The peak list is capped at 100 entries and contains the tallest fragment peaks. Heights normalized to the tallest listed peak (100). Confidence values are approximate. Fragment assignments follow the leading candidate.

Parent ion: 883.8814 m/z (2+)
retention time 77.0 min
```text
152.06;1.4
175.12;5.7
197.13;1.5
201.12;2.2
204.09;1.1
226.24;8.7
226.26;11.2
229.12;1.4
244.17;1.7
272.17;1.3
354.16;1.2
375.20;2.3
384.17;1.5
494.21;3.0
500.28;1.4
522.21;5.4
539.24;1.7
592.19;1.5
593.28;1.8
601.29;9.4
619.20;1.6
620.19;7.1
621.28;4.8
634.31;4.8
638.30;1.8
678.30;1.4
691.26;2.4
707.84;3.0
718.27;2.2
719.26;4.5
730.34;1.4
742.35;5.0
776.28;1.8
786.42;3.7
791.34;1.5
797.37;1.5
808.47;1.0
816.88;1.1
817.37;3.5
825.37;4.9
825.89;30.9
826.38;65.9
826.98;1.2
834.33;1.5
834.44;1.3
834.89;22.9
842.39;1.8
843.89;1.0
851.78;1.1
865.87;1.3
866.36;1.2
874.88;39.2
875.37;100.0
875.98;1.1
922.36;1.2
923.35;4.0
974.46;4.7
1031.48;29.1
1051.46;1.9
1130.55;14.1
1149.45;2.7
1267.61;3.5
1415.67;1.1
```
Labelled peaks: y1 +R at 175.12, y3 +AE at 375.20, y5 +PE at 601.29, y6 +E at 730.34, y8 +FP at 974.46, y9 +G at 1031.48, y10 +V at 1130.55, y11 +H at 1267.61, y11(2+) at 634.31, y12(2+) +F at 707.84, y13(2+) +S(+79.97) at 791.34, y13-H3PO4(2+) at 742.35, b5-H3PO4 at 539.24, b5-H2O at 619.20, b5-NH3 at 620.19, b6-H3PO4 at 638.30, b6-H2O at 718.27, b6-NH3 at 719.26, b7-NH3 at 776.28, b8-H3PO4 at 842.39, b8-H2O at 922.36, b8-NH3 at 923.35, b10-NH3 at 1149.45, p-H3PO4(2+) at 834.89, p-H2O(2+) at 874.88, p-NH3(2+) at 875.37
First choice: QGS(+79.97)FHVGFPEPEAER
Confidence: 99%
PTMs: phosphorylation on S3
Elemental formula: C75H108N21O27P
Theoretical neutral mass: 1765.7461 Da
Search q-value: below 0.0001
Protein match: At5g47730 (MCA23.5, Q9FIK6)
Location: 288-302
Species: Arabidopsis thaliana
Precursor neutral mass: 1765.748 Da
Order not shown by the fragments: Q1-G2, F8-P9, P11-E12, A13-E14

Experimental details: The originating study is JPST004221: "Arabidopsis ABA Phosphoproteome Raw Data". The sample is from Arabidopsis thaliana. The sample was digested using trypsin. The measurements used Q Exactive as the mass spectrometer and HCD for fragmentation.